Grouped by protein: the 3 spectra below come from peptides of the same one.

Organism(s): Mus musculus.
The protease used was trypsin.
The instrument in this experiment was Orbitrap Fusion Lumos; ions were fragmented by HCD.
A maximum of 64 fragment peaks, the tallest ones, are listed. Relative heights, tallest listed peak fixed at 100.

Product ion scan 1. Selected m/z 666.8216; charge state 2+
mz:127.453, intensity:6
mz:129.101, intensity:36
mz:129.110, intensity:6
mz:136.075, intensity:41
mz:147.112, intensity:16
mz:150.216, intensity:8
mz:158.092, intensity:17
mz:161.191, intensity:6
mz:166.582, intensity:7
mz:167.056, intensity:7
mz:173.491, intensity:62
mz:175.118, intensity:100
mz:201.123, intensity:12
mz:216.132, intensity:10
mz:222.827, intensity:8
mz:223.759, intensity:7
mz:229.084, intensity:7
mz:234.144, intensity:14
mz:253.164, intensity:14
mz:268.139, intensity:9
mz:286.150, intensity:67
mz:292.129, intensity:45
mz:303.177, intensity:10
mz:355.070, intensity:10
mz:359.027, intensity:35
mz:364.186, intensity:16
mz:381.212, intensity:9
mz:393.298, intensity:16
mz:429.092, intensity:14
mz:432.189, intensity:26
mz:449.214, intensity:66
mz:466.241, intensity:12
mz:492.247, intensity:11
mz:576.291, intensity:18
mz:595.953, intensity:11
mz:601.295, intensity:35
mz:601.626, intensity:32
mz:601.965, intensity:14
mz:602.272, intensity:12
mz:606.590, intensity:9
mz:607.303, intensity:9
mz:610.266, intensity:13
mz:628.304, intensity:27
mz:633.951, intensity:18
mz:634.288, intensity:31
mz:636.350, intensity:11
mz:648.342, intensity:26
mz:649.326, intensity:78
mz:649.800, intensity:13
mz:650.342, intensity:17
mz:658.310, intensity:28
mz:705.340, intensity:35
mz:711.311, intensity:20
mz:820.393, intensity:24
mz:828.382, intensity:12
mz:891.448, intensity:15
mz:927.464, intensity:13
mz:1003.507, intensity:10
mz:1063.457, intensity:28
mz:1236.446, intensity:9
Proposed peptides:
1. LRGGEDEAVC(+57.02)AR - 99%
Peaks accounted for: y1 = 175.118, y5 = 576.291, y6 = 705.340, y10 = 1063.457, y11 2+ = 610.266, b6 = 628.304, b8 = 828.382, b9 = 927.464, y1-NH3 = 158.092, b2-NH3 = 253.164, precursor-NH3 2+ = 658.310

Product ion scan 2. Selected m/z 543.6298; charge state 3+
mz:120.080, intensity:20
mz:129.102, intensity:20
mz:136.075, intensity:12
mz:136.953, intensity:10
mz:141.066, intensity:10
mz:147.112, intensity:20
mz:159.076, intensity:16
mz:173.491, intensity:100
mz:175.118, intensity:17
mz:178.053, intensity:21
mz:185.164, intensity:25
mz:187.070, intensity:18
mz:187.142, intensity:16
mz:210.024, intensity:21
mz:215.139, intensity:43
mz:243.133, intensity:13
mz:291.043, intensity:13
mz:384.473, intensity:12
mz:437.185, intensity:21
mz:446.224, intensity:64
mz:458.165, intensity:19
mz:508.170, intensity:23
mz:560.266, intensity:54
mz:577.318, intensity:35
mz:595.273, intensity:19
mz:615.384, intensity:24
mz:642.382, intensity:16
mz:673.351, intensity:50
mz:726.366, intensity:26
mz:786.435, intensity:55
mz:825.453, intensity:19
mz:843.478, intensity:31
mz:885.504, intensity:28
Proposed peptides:
1. GETLETLVLLNPSDK - 99%
Peaks accounted for: y1 = 147.112, y4 = 446.224, y5 = 560.266, y6 = 673.351, y7 = 786.435, y8 = 885.504, b2 = 187.070, y1-H2O = 129.102, b7-H2O = 726.366, a2 = 159.076

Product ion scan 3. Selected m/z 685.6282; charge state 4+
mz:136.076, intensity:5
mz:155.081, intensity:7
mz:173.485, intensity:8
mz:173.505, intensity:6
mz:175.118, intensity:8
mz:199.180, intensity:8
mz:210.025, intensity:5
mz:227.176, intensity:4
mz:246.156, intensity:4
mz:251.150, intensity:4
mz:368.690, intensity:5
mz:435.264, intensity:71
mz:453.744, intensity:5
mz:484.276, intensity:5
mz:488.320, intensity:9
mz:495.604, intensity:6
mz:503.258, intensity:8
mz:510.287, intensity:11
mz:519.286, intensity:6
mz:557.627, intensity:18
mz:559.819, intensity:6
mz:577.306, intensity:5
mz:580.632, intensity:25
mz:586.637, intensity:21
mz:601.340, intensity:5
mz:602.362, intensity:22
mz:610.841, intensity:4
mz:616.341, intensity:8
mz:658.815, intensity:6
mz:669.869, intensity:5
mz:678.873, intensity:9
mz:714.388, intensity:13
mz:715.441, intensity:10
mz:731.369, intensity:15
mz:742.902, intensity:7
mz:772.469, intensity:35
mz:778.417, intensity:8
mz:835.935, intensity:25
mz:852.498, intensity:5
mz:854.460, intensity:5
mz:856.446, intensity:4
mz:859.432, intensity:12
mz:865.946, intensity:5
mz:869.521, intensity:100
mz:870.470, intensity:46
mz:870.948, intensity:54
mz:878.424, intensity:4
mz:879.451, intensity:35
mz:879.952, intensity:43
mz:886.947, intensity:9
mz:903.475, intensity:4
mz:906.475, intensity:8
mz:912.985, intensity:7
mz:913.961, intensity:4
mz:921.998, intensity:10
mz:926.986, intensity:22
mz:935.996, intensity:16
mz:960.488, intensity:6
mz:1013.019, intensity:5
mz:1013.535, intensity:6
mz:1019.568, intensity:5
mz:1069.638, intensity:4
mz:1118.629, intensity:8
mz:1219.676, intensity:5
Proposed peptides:
1. HLDRVDAVLVTHAGADSLPGLNSLLR - 99%
Peaks accounted for: y1 = 175.118, y4 = 488.320, y5 = 602.362, y6 = 715.441, y7 = 772.469, y8 = 869.521, y8 2+ = 435.264, y10 = 1069.638, b2 = 251.150, b6 2+ = 368.690, b8 = 906.475, b8 2+ = 453.744, b9 = 1019.568, b9 2+ = 510.287, b10 = 1118.629, b10 2+ = 559.819, b11 = 1219.676, b12 2+ = 678.873, b13 2+ = 714.388, b14 2+ = 742.902, b14 3+ = 495.604, b15 2+ = 778.417, b15 3+ = 519.286, b16 2+ = 835.935, b16 3+ = 557.627, b17 2+ = 879.451, b17 3+ = 586.637, b18 2+ = 935.996, b20 2+ = 1013.019, y8-NH3 = 852.498, b11-H2O 2+ = 601.340, b12-H2O 2+ = 669.869, b17-NH3 2+ = 870.948, b18-H2O 2+ = 926.986, internal PG = 155.081, internal LL-CO = 199.180, internal LL = 227.176, b17 2+ iso1 = 879.952

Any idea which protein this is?
Microtubule-associated protein 1S (Map1s, Q8C052).

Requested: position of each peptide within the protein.
GETLETLVLLNPSDK (85-99), HLDRVDAVLVTHAGADSLPGLNSLLR (274-299), LRGGEDEAVCAR (341-352).

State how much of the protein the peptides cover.
A total of 53 of 973 residues (5%).